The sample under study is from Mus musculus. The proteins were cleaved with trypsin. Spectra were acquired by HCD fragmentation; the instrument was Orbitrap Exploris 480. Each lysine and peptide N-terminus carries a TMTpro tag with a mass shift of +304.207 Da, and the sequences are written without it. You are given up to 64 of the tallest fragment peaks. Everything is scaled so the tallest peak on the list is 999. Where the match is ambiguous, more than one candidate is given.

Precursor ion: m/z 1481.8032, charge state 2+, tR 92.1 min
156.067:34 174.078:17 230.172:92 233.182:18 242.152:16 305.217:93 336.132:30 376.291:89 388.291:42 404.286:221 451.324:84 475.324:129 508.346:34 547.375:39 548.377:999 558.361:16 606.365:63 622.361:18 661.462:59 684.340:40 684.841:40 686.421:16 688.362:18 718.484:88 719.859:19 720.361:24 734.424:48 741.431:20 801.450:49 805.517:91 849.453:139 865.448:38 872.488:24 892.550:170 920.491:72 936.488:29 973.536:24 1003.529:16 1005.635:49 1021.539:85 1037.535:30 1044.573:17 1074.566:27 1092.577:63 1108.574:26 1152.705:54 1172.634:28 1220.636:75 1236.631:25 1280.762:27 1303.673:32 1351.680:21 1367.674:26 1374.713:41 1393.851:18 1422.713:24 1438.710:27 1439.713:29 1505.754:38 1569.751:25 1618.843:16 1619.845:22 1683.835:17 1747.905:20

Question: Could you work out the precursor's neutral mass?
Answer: 2961.592 Da, from (m/z − 1.00728) × 2.

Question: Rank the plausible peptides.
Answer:
- VAMQDATAQM(+15.99)AMLQFISSGLPK, probable
- VAMQDATAQMAM(+15.99)LQFISSGLPK, outside chance

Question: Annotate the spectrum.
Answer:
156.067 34 unknown
174.078 17 unknown
230.172 92 unknown
233.182 18 unknown
242.152 16 LQ internal
305.217 93 intact tag
336.132 30 unknown
376.291 89 a1
388.291 42 unknown
404.286 221 b1
451.324 84 y1
475.324 129 b2
508.346 34 unknown
547.375 39 unknown
548.377 999 y2
558.361 16 unknown
606.365 63 b3
622.361 18 unknown
661.462 59 y3
684.340 40 unknown
684.841 40 unknown
686.421 16 unknown
688.362 18 unknown
718.484 88 y4
719.859 19 unknown
720.361 24 unknown
734.424 48 b4
741.431 20 unknown
801.450 49 unknown
805.517 91 y5
849.453 139 b5
865.448 38 unknown
872.488 24 unknown
892.550 170 y6
920.491 72 b6
936.488 29 unknown
973.536 24 unknown
1003.529 16 b7-H2O
1005.635 49 y7
1021.539 85 b7
1037.535 30 unknown
1044.573 17 unknown
1074.566 27 b8-H2O
1092.577 63 b8
1108.574 26 unknown
1152.705 54 y8
1172.634 28 unknown
1220.636 75 b9
1236.631 25 unknown
1280.762 27 y9
1303.673 32 b10-CH4SO
1351.680 21 unknown
1367.674 26 b10
1374.713 41 b11-CH4SO
1393.851 18 y10
1422.713 24 unknown
1438.710 27 b11
1439.713 29 b11 isotope
1505.754 38 b12-CH4SO
1569.751 25 b12
1618.843 16 b13-CH4SO
1619.845 22 b13-CH4SO isotope
1683.835 17 unknown
1747.905 20 unknown